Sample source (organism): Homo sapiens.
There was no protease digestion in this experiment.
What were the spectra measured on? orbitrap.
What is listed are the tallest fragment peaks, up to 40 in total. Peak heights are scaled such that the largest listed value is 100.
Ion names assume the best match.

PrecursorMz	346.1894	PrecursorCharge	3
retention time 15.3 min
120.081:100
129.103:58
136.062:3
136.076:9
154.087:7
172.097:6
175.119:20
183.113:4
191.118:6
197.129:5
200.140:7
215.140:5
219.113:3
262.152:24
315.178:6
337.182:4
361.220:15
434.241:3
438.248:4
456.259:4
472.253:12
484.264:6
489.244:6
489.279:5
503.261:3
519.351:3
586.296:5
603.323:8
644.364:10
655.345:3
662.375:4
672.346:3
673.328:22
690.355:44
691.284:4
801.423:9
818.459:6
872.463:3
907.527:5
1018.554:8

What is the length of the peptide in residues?
A total of 9 residues.

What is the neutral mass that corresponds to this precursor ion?
It is 1035.546 Da, since (m/z − 1.00728) × 3 gives that value.

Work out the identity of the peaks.
| m/z | ion |
|---|---|
| 175.119 | y1 |
| 262.152 | y2 |
| 361.220 | y3 |
| 489.279 | y4 |
| 603.323 | y5 |
| 690.355 | y6 |
| 219.113 | b2 |
| 434.241 | b4 |
| 472.253 | y4-NH3 |
| 586.296 | y5-NH3 |
| 672.346 | y6-H2O |
| 673.328 | y6-NH3 |
| 801.423 | y7-NH3 |
| 872.463 | y8-NH3 |
| 191.118 | a2 |
| 200.140 | internal AK |
| 120.081 | F immonium |

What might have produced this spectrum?
FAKSNQVSR
How sure: confident, 99%

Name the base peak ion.
Ion F immonium is the peak at m/z 120.081: the immonium ion of phenylalanine.

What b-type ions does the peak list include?
b2 and b4.